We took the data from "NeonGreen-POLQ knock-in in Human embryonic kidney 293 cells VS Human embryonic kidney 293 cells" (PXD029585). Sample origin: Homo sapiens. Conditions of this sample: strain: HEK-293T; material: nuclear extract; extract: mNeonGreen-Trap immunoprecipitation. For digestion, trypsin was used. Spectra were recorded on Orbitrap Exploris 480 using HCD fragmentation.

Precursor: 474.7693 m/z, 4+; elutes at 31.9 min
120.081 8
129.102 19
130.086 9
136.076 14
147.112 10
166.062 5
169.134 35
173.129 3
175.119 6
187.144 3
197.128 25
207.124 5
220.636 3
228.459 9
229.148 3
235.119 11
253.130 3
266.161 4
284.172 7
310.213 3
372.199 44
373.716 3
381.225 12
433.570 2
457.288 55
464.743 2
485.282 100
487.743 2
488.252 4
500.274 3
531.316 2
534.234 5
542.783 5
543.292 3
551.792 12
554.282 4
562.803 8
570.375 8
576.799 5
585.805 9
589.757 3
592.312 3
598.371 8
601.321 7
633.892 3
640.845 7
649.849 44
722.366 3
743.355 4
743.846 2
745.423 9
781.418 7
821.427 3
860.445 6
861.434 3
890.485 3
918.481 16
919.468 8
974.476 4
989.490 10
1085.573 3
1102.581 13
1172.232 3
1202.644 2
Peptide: RTNIIPVIEDARHPHK (near certain)
Modified residues: none
Chemical formula: C83H138N28O23
Mass error: -0.5 ppm
Matched intensity: 74%
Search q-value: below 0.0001
Observed mass: 1895.048 Da
Fragment matches:
- y1, 147.11
- y2, 284.17
- y3, 381.23
- y6, 745.42
- y7, 860.45
- y8, 989.49
- y9, 1102.58
- y9^2+, 551.79
- y10^2+, 601.32
- y11^2+, 649.85
- y11^3+, 433.57
- b3, 372.20
- b4, 485.28
- b5, 598.37
- y1-H2O, 129.10
- y1-NH3, 130.09
- y2-H2O, 266.16
- y4-H2O, 500.27
- y9-H2O^2+, 542.78
- y10-H2O^2+, 592.31
- y11-H2O^2+, 640.85
- a4, 457.29
- a5, 570.38
- internal PV-CO, 169.13
- internal PV, 197.13
- internal HP-CO, 207.12
- internal HP, 235.12
- internal IPV, 310.21
- internal PVIED, 554.28